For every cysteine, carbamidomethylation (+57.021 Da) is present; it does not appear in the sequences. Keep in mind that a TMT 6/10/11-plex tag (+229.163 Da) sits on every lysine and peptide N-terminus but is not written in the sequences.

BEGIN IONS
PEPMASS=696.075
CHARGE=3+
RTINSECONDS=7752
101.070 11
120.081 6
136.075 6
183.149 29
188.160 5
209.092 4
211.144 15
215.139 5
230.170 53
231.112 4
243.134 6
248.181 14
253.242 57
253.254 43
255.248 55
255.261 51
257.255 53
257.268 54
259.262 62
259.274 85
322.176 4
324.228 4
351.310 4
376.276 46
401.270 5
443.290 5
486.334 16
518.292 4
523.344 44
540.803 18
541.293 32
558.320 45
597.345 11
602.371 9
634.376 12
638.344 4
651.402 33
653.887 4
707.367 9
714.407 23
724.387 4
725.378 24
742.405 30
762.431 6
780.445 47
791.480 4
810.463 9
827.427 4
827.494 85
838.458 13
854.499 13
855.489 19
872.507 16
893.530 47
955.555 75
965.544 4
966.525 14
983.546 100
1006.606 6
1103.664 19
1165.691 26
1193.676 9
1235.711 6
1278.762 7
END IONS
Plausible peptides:
1. GRDPSIQPILEQFK, very strong, 99%
Formula: C89[13C]8H158N22[15N]2O26; Calculated monoisotopic mass: 2085.1988 Da; Matched intensity: 57%; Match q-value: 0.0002; From protein: Oligopeptidase A (MGAL_10B077997, A0A8B6HDJ6); Position in protein: 585-598; Stretches of unproven order: G1-R2, P4-S5
Identified fragments:
| m/z | ion |
|---|---|
| 376.28 | y(1) |
| 523.34 | y(2) |
| 651.40 | y(3) |
| 780.45 | y(4) |
| 893.53 | y(5) |
| 1006.61 | y(6) |
| 1103.66 | y(7) |
| 443.29 | b(2) |
| 558.32 | b(3) |
| 742.41 | b(5) |
| 855.49 | b(6) |
| 983.55 | b(7) |
| 540.80 | b(8)++ |
| 1193.68 | b(9) |
| 597.35 | b(9)++ |
| 653.89 | b(10)++ |
| 634.38 | y(3)-NH3 |
| 762.43 | y(4)-H2O |
| 541.29 | b(3)-NH3 |
| 638.34 | b(4)-NH3 |
| 724.39 | b(5)-H2O |
| 725.38 | b(5)-NH3 |
| 838.46 | b(6)-NH3 |
| 965.54 | b(7)-H2O |
| 966.53 | b(7)-NH3 |
| 714.41 | a(5) |
| 827.49 | a(6) |
| 955.56 | a(7) |
| 1165.69 | a(9) |
| 324.23 | PIL internal |
| 101.07 | Q immonium |
| 120.08 | F immonium |
| 230.17 | whole tag |

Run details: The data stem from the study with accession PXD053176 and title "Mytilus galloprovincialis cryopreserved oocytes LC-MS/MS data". Sampled organism(s): Mytilus galloprovincialis. The sample: material: oocytes; multiplexed conditions: seawater control, DMSO 1.5 M, ethylene glycol 1.5 M, each cryoprotectant with flash freezing or monitored slow freezing; fraction: 6. The sample was digested using trypsin. Tandem mass spectra were obtained on LTQ Orbitrap Elite.